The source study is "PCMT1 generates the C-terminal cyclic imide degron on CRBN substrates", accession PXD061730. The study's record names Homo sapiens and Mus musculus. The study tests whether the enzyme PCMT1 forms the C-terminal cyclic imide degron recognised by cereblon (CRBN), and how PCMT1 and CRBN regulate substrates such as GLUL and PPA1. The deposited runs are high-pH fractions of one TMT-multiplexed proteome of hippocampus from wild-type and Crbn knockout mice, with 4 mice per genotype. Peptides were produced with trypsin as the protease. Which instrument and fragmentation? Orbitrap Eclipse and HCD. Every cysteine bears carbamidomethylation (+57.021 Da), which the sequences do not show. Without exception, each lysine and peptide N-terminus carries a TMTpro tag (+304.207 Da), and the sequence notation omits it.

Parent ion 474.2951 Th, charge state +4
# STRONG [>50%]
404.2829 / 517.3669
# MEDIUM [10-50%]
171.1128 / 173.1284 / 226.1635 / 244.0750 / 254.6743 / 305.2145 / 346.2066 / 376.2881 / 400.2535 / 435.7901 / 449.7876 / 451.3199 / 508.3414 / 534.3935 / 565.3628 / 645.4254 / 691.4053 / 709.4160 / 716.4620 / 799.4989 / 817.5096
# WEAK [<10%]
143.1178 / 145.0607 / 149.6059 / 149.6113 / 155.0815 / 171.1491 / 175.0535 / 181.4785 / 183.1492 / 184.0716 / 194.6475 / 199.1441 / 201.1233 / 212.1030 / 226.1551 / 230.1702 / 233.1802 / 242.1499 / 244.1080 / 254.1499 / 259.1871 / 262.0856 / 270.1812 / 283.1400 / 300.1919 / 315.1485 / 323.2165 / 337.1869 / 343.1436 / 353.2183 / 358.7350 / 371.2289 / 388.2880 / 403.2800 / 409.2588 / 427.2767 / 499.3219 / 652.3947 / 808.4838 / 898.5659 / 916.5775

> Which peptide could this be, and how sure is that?
VLQATVVAVGSGGK (confidence 99%)

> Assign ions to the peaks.
int VA-CO = 143.1178, int GS = 145.0607, int VA = 171.1128, int VV-CO = 171.1491, int TV-CO = 173.1284, int VV = 199.1441, int TV = 201.1233, y(1)++ = 226.1635, int LQ = 242.1499, y(2)++ = 254.6743, int VVA = 270.1812, int TVV = 300.1919, tag ion = 305.2145, y(5)-H2O++ = 346.2066, int ATVV = 371.2289, a(1) = 376.2881, b(1) = 404.2829, y(1) = 451.3199, y(2) = 508.3414, b(2) = 517.3669, y(3) = 565.3628, b(3) = 645.4254, y(4) = 652.3947, y(5)-H2O = 691.4053, y(5) = 709.4160, b(4) = 716.4620, b(5)-H2O = 799.4989, y(6) = 808.4838, b(5) = 817.5096, b(6)-H2O = 898.5659, b(6) = 916.5775